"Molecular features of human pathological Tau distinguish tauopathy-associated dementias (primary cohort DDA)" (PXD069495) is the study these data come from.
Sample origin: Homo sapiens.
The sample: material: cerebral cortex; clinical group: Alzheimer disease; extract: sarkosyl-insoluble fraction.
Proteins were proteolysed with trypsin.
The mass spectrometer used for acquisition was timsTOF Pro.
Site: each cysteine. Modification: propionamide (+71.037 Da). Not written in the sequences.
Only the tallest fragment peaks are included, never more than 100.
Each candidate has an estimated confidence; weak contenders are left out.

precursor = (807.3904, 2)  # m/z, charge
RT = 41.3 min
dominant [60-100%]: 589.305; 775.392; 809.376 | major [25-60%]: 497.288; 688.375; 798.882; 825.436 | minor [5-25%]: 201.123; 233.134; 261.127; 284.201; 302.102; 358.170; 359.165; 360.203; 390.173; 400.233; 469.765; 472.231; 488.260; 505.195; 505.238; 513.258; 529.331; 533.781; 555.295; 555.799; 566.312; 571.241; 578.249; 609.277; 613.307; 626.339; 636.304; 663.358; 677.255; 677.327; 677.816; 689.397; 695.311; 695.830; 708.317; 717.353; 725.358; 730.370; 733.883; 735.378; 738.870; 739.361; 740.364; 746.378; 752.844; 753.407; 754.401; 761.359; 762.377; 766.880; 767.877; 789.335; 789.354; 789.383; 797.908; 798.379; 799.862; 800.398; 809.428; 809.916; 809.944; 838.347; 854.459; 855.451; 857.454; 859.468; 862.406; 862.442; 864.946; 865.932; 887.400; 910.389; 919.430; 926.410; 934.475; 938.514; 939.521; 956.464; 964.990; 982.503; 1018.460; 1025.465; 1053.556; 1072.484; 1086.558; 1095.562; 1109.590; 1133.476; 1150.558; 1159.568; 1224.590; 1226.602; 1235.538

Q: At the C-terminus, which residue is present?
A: Arginine [R].

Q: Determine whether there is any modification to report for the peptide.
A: Yes, the peptide has oxidation on M1.

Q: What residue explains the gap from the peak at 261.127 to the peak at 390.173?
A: Difference 129.046, in line with glutamate (E) (residue mass 129.043).

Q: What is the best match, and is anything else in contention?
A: M[+15.9949]LEDGNLHVTQGAGR
Match confidence: very high

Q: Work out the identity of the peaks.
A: y4 at 360.203 | y5 at 488.260 | y6 at 589.305 | y7 at 688.375 | y8 at 825.436 | y9 at 938.514 | y9^2 at 469.765 | y11 at 1109.590 | y11^2 at 555.295 | y12 at 1224.590 | y13^2 at 677.327 | y14^2 at 733.883 | b2 at 261.127 | b3 at 390.173 | b4 at 505.195 | b7 at 789.354 | b8 at 926.410 | b9 at 1025.465 | y14-17^2 at 725.358 | b8-64 at 862.406 | a2 at 233.134 | parent-64^2 at 775.392 | parent-18^2 at 798.379 | parent-17^2 at 798.882 | int. EDG at 302.102 | y9 iso1 at 939.521

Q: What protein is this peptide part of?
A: Dihydropyrimidinase-related protein 3 (DPYSL3, Q14195), residues 453 to 467.